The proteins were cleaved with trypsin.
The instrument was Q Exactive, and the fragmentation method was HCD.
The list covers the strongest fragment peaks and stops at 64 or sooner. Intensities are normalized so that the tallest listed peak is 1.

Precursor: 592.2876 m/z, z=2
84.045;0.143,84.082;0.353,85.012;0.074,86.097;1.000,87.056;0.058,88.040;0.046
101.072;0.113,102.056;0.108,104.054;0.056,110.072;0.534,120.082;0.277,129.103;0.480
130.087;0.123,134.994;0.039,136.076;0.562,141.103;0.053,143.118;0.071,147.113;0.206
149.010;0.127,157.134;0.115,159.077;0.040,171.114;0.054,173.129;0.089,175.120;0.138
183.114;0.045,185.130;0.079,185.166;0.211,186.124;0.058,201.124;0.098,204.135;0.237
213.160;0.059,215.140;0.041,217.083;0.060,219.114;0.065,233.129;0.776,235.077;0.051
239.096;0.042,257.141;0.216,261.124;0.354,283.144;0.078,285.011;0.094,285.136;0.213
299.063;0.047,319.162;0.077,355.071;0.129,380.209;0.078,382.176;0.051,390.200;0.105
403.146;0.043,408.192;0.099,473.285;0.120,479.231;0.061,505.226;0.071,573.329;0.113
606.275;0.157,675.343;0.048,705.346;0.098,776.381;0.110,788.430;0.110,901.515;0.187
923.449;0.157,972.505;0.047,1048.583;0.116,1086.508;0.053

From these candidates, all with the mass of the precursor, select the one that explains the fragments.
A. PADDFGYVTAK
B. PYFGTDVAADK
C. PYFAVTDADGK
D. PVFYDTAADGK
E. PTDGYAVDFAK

Candidate C, PYFAVTDADGK. Series b and y, matched ions: 2 for A, 6 for B, 13 for C, 5 for D and 2 for E.

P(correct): 99%
Assignments: 84.082: imm(K-NH3) | 88.040: imm(D) | 120.082: imm(F) | 129.103: y1-H2O | 130.087: y1-NH3 | 136.076: imm(Y) | 147.113: y1 | 186.124: y2-H2O | 204.135: y2 | 233.129: a2 | 261.124: b2 | 319.162: y3 | 382.176: int YFA | 390.200: y4 | 403.146: int TDAD | 408.192: b3 | 479.231: b4 | 505.226: y5 | 606.275: y6 | 705.346: y7 | 776.381: y8 | 923.449: y9 | 1086.508: y10